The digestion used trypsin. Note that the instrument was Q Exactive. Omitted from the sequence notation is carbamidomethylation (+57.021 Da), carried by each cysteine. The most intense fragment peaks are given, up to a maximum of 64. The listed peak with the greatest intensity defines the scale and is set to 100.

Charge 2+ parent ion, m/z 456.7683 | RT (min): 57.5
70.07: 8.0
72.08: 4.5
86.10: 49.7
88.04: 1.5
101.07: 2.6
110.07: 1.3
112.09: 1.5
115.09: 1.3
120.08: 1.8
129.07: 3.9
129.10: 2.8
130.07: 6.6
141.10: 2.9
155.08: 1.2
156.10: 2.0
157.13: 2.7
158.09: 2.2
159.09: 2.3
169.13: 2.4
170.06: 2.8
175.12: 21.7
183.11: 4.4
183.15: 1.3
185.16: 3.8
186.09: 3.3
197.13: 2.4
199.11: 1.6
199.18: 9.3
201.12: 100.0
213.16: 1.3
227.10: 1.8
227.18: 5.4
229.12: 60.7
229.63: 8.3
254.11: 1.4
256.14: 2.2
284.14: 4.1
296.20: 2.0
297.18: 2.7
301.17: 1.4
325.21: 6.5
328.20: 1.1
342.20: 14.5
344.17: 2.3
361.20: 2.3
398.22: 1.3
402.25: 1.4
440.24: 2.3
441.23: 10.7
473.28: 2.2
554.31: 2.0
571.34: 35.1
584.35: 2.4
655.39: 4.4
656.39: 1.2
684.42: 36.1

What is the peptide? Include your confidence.
DLLLPWR
Confidence: 98%
Runners-up: none

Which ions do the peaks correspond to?
a2 201.12, b2 229.12, immonium L/I 86.10, y5 684.42, y4 571.34, y1 175.12, b3 342.20, y3-NH3 441.23, int LL-CO 199.18, immonium P 70.07, int LL 227.18, int PW 284.14, y3-H2O 440.24, y2 361.20, y2-NH3 344.17, immonium W 159.09, y1-NH3 158.09, int PW-CO 256.14, y4-NH3 554.31, a1 88.04, immonium R-NH3 112.09

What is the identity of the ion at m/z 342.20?
The m/z 342.20 peak is b3, meaning the first 3 residues (DLL), charge 1+.